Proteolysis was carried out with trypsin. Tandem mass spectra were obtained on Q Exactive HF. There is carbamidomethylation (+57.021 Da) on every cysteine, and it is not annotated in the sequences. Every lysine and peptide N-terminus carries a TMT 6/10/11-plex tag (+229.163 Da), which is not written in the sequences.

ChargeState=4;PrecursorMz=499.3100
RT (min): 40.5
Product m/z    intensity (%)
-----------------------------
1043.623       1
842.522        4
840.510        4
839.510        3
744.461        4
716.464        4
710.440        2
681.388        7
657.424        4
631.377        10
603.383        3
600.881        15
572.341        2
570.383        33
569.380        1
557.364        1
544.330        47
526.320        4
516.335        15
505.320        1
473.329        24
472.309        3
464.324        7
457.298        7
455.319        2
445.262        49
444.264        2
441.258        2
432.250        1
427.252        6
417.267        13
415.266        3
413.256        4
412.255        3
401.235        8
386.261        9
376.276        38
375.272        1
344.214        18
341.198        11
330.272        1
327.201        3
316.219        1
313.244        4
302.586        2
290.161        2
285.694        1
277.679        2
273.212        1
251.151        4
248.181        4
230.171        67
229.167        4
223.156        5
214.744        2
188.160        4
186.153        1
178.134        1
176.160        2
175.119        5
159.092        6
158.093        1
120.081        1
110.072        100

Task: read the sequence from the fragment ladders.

The precursor is at m/z 499.3100, its charge is 4+, and its neutral mass is 1993.211 Da.

Stepping through the y ions from the C-terminus, beginning from water plus a proton (19.018):
y1 376.276: +357.258 = K(+229.16)
y2 473.329: +97.053 = P
y3 570.383: +97.054 = P
The last y ion falls 1423.84 short of MH+, which corresponds to a gap of unknown composition

b series, read from the N-terminus, beginning at a proton (1.007):
b1 344.214: +343.207 = N with the terminal +229.16
b2 445.262: +101.048 = T
b3 544.330: +99.068 = V
b4 681.388: +137.058 = H

Across the two ladders, b 681.388 to the complement of y 570.383: 743.45 = a gap of unknown composition

The steps fix NTVH<743.45>PPK, where a mass stands for residues that they leave open.

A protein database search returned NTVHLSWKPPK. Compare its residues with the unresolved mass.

743.45 = LSWK(tmt) (calculated 743.453)
Peptide mass: 1993.208 Da (calculated).

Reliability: 99%
Fragment ions: 110.072 Imm-H, 159.092 Imm-W, 223.156 int(HL-CO), 230.171 tag ion, 251.151 int(HL), 285.694 y3^2, 316.219 a1, 341.198 b4^2, 344.214 b1, 376.276 y1, 417.267 a2, 427.252 b2-H2O, 432.250 b6-H2O^2, 441.258 b6^2, 445.262 b2, 455.319 y2-H2O, 464.324 y4^2, 473.329 y2, 516.335 a3, 526.320 b3-H2O, 544.330 b3, 557.364 y5^2, 570.383 y3, 600.881 y6^2, 631.377 int(SWK), 657.424 y7^2, 681.388 b4, 744.461 int(LSWK)